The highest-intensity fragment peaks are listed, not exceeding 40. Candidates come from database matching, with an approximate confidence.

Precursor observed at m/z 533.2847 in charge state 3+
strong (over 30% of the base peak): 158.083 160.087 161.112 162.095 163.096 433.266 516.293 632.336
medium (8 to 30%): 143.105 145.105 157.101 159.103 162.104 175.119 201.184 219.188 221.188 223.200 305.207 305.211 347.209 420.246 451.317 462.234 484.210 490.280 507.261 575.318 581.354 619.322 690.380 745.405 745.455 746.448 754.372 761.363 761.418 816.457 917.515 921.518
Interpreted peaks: y1 (175.12); intact tag (305.21); y3 (347.21); b1 (433.27); y4 (462.23); y5 (575.32); y6 (632.34); y8 (816.46); y9 (917.52)
Candidate sequences:
  (itraq8)-QTM(ox)TALGIDTAR	99%
Formula: C59[13C]7H116N19[15N]O23S | Bonds covered: 8 of 11 | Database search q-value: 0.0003 | From protein: VWFA domain-containing protein (ITGA1, A0ABI7XSL0) | Taxon: Felis catus

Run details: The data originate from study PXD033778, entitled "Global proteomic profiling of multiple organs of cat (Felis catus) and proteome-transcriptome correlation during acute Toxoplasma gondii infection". The sample was sourced from Felis catus. Experimental condition: time: 7 days post-infection. Digest: trypsin. The mass spectrometer was TripleTOF 5600.